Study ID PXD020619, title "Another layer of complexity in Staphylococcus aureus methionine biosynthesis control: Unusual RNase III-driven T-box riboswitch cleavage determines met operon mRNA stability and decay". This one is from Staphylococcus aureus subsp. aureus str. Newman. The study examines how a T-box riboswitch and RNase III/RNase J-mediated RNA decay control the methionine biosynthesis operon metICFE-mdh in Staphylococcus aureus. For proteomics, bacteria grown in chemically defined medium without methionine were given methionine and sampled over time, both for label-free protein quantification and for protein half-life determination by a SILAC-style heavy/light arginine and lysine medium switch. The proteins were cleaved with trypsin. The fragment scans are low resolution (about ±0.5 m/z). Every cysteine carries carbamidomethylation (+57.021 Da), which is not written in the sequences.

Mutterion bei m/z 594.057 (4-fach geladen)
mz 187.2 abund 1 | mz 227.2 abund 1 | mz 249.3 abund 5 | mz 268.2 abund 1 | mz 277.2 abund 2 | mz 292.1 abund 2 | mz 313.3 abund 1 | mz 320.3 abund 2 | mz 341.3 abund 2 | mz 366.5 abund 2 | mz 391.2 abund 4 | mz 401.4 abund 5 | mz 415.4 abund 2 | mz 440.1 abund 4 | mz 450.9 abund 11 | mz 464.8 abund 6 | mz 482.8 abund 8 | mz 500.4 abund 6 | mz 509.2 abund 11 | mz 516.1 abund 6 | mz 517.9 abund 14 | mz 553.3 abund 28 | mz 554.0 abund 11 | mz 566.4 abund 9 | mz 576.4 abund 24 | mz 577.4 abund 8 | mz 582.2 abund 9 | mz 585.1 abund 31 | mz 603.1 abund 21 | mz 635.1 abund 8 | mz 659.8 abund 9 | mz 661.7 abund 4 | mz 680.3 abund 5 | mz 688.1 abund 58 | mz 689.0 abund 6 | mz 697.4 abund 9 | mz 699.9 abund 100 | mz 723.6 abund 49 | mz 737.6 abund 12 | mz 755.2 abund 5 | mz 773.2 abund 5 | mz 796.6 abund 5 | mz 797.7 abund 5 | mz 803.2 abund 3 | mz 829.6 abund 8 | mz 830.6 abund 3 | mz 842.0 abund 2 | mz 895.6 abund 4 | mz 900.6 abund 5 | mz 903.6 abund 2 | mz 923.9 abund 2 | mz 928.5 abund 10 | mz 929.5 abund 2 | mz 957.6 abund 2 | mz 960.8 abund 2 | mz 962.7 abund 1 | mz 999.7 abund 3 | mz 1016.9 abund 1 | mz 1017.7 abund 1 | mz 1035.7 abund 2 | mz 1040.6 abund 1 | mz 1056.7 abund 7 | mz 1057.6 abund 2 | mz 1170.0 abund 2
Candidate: YLGGHSDVVAGLVATSDDKLAER
Chance of being right: 99%
Alternatives: none
PTMs: none; Molecular formula: C102H165N29O36; Share of listed intensity explained: 70%; Source protein: Cystathionine gamma-synthase (metB, A0A0H3K724); Protein's organism: Staphylococcus aureus; Order not shown by the fragments: S6-V8, T15-R23
Fragment annotation:
249.3  a2
277.2  b2
391.2  b4
415.4  b8^2+
464.8  b9^2+
517.9  y9^2+
553.3  y10^2+
576.4  b12-H2O^2+
585.1  b12^2+
603.1  y11^2+
635.1  b13^2+
659.8  y12^2+
688.1  y13^2+
699.9  y21^3+
723.6  y14^2+
737.6  y22^3+
773.2  y15^2+
900.6  a9
923.9  y18^2+
928.5  b9
929.5  b9 M+1
999.7  b10
1056.7  b11
1057.6  b11 M+1